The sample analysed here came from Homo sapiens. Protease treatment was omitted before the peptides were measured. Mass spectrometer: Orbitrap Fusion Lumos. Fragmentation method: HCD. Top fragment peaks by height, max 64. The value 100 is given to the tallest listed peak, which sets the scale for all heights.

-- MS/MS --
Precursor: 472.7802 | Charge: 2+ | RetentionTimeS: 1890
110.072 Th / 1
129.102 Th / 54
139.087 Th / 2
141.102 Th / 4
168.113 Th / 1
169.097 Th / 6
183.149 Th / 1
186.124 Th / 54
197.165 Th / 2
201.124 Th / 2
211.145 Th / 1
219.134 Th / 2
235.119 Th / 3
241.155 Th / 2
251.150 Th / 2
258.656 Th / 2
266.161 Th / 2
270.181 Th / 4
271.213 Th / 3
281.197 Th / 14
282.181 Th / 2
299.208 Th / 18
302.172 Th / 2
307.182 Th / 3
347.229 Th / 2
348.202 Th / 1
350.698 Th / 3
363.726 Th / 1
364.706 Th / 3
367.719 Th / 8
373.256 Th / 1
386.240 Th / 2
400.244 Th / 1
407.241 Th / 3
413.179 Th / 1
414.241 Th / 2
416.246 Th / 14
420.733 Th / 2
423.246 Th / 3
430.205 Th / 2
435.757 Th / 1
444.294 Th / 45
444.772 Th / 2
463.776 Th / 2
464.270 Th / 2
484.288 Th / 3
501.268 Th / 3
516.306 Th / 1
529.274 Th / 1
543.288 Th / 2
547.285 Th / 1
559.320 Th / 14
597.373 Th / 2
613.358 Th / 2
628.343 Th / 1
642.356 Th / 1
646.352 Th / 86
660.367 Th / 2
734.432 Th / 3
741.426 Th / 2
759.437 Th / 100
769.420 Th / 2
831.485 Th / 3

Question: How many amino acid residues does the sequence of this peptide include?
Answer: Its length is 9 residues.

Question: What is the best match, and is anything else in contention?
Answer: GKISDARVV
Confidence in the match: 0.99
Runners-up: none found

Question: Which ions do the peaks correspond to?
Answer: 168.113: b2-H2O | 169.097: b2-NH3 | 186.124: b2 | 201.124: internal IS | 271.213: a3 | 281.197: b3-H2O | 282.181: b3-NH3 | 299.208: b3 | 364.706: b7++ | 373.256: y3 | 386.240: b4 | 414.241: b8++ | 430.205: internal SDAR | 435.757: y8-NH3++ | 444.294: y4 | 463.776: precursor-H2O++ | 464.270: precursor-NH3++ | 501.268: b5 | 559.320: y5 | 628.343: y6-H2O | 646.352: y6 | 741.426: y7-H2O | 759.437: y7
Likely also present: IPHIHKSL/2 at m/z 472.79, with 211.145: b2 | 219.134: y2 | 347.229: y3 | 348.202: b3 | 484.288: y4 | 597.373: y5 | 734.432: y6 | 831.485: y7